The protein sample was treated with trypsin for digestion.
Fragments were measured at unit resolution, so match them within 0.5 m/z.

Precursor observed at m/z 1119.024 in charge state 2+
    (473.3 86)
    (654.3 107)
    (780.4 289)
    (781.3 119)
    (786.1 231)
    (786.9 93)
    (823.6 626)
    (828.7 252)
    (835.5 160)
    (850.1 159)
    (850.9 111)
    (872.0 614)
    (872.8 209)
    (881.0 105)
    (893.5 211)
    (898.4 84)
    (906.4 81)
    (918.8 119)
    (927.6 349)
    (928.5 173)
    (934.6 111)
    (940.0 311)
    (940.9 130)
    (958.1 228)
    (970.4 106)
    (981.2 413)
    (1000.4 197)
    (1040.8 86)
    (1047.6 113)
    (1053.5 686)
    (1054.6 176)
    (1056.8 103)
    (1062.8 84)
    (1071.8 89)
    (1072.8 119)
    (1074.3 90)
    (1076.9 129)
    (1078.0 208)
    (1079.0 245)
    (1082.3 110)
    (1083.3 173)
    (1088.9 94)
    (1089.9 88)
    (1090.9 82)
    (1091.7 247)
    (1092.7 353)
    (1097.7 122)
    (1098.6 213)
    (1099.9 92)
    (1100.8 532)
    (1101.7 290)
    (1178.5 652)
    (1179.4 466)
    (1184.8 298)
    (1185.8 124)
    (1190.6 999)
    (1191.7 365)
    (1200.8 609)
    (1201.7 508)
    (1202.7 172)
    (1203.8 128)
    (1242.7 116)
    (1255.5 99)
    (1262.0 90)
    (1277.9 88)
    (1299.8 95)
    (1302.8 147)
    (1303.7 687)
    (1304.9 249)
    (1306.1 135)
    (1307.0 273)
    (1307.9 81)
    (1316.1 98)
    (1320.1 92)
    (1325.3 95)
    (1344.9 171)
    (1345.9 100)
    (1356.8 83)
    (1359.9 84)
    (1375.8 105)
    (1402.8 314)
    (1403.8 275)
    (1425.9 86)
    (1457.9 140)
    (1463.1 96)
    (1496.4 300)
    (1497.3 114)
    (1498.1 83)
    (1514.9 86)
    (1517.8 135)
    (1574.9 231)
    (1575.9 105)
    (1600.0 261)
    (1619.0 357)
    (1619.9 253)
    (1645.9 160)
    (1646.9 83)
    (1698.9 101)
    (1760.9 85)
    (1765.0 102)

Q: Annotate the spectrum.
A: 473.3 = y4, 780.4 = y6, 893.5 = y7, 1053.5 = y8, 1190.6 = y9, 1303.7 = y10, 1402.8 = y11, 1517.8 = y12, 1574.9 = y13, 1645.9 = y14, 823.6 = y14++, 1760.9 = y15, 881.0 = y15++, 981.2 = y17++, 1062.8 = y18++, 835.5 = b8, 934.6 = b9, 1047.6 = b10, 1184.8 = b11, 1457.9 = b13, 1765.0 = b15, 781.3 = y6 isotope, 1054.6 = y8 isotope, 1185.8 = b11 isotope, 1191.7 = y9 isotope, 1304.9 = y10 isotope, 1403.8 = y11 isotope, 1575.9 = y13 isotope, 1646.9 = y14 isotope

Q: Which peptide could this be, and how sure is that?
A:
#1 LYSLDAGDVIHC(+57.02)LC(+57.02)FSPNR | 99%

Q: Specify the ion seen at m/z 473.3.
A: The peak at m/z 473.3 is assigned to y4, which represents the last 4 residues (SPNR), charge 1+.